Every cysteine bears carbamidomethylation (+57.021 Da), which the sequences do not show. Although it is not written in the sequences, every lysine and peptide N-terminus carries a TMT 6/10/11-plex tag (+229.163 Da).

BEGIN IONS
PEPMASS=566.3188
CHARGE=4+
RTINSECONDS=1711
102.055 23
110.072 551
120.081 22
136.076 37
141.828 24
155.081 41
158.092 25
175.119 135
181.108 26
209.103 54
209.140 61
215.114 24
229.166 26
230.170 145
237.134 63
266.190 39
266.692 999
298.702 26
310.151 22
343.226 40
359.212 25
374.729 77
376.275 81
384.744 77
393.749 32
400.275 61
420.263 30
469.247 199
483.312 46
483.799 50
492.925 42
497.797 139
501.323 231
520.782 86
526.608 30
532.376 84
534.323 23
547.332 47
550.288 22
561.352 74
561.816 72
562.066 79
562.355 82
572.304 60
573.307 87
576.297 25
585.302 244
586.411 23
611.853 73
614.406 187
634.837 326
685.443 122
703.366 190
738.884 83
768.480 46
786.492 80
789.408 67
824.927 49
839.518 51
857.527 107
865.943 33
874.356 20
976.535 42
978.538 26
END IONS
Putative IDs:
  GITIATAHVEYETDKR: very high, 99%
Mods: only the fixed ones
Formula: C94[13C]8H166N24[15N]2O31
Intensity explained: 84%
Bond coverage: 12 of 15
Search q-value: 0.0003
Protein match: Elongation factor Tu (tuf, A0ABX6NCX7)
Measured neutral mass: 2261.246 Da
What each peak is: y1 +R = 175.119; y2 +K = 532.376; y2++ = 266.692; y4++ +TD = 374.729; y6++ +YE = 520.782; y7++ +E = 585.302; y8++ +V = 634.837; y9++ +H = 703.366; y9+++ = 469.247; y10++ +A = 738.884; y10+++ = 492.925; y11++ +T = 789.408; y11+++ = 526.608; y12++ +A = 824.927; y12+++ = 550.288; b2 +GI = 400.275; b3 +T = 501.323; b4 +I = 614.406; b5 +A = 685.443; b6 +T = 786.492; b7 +A = 857.527; b8++ +H = 497.797; b9++ +V = 547.332; b10++ +E = 611.853; b14++ = 865.943; y1-NH3 = 158.092; y7-H2O++ = 576.297; b3-H2O = 483.312; b6-H2O = 768.480; b7-H2O = 839.518; a4 = 586.411; precursor-H2O++++ = 561.816; internal AH-CO = 181.108; internal AH = 209.103; internal HV-CO = 209.140; internal HV = 237.134; internal TAH = 310.151; Imm-E = 102.055; Imm-H = 110.072; Imm-Y = 136.076; whole tag = 230.170; precursor-H2O++++ isotope = 562.066

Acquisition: In terms of species, the sample is from Oceanidesulfovibrio marinus. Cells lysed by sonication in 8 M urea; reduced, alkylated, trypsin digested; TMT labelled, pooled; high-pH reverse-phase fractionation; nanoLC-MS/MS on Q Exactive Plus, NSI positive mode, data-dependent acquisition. The sample: run type: fraction series; strain: CS1; material: cells. Proteins were subjected to digestion with trypsin. The fragmentation method was HCD, and the measurements were made on Q Exactive Plus.